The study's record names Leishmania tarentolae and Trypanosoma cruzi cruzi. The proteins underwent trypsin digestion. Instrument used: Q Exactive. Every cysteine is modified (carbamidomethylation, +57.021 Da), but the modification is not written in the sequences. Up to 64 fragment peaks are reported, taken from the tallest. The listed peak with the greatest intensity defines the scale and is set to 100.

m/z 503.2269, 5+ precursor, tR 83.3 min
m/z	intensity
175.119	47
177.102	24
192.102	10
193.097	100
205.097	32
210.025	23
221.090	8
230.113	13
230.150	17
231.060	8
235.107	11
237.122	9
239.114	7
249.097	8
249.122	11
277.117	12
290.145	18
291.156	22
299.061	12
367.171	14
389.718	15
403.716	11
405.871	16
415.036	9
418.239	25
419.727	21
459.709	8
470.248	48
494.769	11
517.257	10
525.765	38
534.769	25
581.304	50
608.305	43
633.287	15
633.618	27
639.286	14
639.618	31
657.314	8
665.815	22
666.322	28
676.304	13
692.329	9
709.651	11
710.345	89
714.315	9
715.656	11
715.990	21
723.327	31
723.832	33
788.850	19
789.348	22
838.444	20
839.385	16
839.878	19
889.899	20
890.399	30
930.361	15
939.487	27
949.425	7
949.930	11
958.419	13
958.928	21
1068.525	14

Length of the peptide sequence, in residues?
Number of residues: 20.

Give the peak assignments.
175.119 [y1] | 177.102 [a2] | 193.097 [int GY-CO] | 205.097 [b2] | 221.090 [int GY] | 230.113 [int TQ] | 230.150 [int TK] | 231.060 [int DD] | 239.114 [int HT] | 249.122 [int FE-CO] | 277.117 [int FE] | 290.145 [y2] | 291.156 [y4++] | 367.171 [int TQH] | 405.871 [y9+++] | 418.239 [y3] | 419.727 [y6++] | 459.709 [b8-H2O++] | 470.248 [y7++] | 525.765 [y8-H2O++] | 534.769 [y8++] | 581.304 [y4] | 608.305 [y9++] | 639.286 [y15+++] | 639.618 [y15+++ M+1] | 665.815 [y10++] | 666.322 [y10++ M+1] | 692.329 [y5-H2O] | 710.345 [y5] | 715.656 [y17+++] | 715.990 [y17+++ M+1] | 723.327 [y11++] | 723.832 [y11++ M+1] | 788.850 [y12++] | 789.348 [y12++ M+1] | 838.444 [y6] | 889.899 [y14++] | 890.399 [y14++ M+1] | 939.487 [y7] | 949.425 [y15-H2O++] | 949.930 [y15-H2O++ M+1] | 958.419 [y15++] | 958.928 [y15++ M+1] | 1068.525 [y8]

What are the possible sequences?
FGYTQHTTMDDFETKEYKDR, probability 99%

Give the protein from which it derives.
Uncharacterized protein (ECC02_003325, A0A7J6YAK2, Trypanosoma cruzi), residues 901 to 920; number of other genes with the same peptide: 2.

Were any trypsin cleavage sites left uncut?
2 skipped, after K15 and K18.

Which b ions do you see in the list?
b2.

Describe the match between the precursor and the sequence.
m/z calculated: 503.2275. Resulting error: -1.2 ppm.